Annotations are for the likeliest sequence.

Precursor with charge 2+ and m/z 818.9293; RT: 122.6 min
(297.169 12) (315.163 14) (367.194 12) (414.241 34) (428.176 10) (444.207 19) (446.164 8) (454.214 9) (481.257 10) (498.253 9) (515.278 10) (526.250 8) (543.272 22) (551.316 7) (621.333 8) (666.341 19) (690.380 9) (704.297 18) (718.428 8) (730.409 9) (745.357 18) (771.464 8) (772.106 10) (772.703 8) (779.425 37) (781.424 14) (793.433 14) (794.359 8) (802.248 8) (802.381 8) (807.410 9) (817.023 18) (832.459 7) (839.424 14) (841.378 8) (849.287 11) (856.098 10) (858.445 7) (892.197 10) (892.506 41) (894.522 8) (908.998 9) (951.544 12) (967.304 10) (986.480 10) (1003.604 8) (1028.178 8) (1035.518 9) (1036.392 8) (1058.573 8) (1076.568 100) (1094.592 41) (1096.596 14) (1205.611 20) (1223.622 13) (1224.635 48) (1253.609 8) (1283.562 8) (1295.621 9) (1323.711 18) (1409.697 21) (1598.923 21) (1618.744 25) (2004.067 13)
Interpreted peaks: 315.163 = b3; 367.194 = y3; 414.241 = b4; 444.207 = internal TNVE; 515.278 = a5; 526.250 = b5-NH3; 543.272 = b5; 551.316 = y5; 666.341 = y6; 745.357 = b6; 779.425 = y7; 858.445 = b7; 892.506 = y8; 1076.568 = y9-H2O; 1094.592 = y9; 1205.611 = y10-H2O; 1223.622 = y10; 1253.609 = b11-NH3
Best hit: VTNVEW[Oxidation]LLDALYGK
How sure: 0.90
Modifications: oxidation on W6 | Formula: C76H117N17O23 | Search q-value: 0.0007 | Measured neutral mass: 1635.844 Da | Stretches of unproven order: V1-N3, A10-L11, Y12-K14

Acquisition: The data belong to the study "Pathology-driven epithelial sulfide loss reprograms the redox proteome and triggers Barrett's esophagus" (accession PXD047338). Origin (species): Homo sapiens. Protein cleavage by trypsin. Measured on timsTOF Pro 2.